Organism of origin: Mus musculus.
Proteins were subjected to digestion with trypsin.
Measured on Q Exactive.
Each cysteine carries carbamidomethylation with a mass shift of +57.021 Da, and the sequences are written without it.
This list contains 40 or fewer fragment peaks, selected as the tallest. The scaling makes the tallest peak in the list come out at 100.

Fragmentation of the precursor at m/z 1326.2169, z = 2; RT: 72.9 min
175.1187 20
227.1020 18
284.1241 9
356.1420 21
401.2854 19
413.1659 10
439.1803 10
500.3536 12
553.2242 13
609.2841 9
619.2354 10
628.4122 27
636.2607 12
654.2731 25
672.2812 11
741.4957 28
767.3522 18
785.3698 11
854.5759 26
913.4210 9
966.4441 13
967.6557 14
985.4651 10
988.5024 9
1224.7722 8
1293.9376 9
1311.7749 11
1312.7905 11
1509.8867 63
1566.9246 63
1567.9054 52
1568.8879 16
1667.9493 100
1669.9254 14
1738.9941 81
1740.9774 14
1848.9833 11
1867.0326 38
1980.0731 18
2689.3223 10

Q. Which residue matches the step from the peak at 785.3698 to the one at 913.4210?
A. The residue mass of glutamine (Q) is 128.0586, which matches the gap of 128.0512.

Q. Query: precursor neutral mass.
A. The neutral mass is 2650.419 Da, from (m/z − 1.00728) × 2.

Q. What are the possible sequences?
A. SAGPEETLQATGPTSQELLLQVLLR
Certainty: 0.99

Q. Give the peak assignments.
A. 1667.9493 = y15, 1738.9941 = y16, 1509.8867 = y13, 1566.9246 = y14, 1867.0326 = y17, 741.4957 = y6, 628.4122 = y5, 854.5759 = y7, 654.2731 = b7-H2O, 356.1420 = int PEE, 175.1187 = y1, 401.2854 = y3, 767.3522 = b8-H2O, 227.1020 = int PE, 967.6557 = y8, 553.2242 = b6-H2O, 966.4441 = b10-H2O, 500.3536 = y4, 785.3698 = b8, 672.2812 = b7, 1311.7749 = y11, 413.1659 = int GPEE, 284.1241 = int GPE, 913.4210 = b9, 1224.7722 = y10

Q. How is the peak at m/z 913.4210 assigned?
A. m/z 913.4210 corresponds to b9, i.e. the first 9 residues (SAGPEETLQ), charge 1+.

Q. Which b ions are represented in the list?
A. b7, b8 and b9.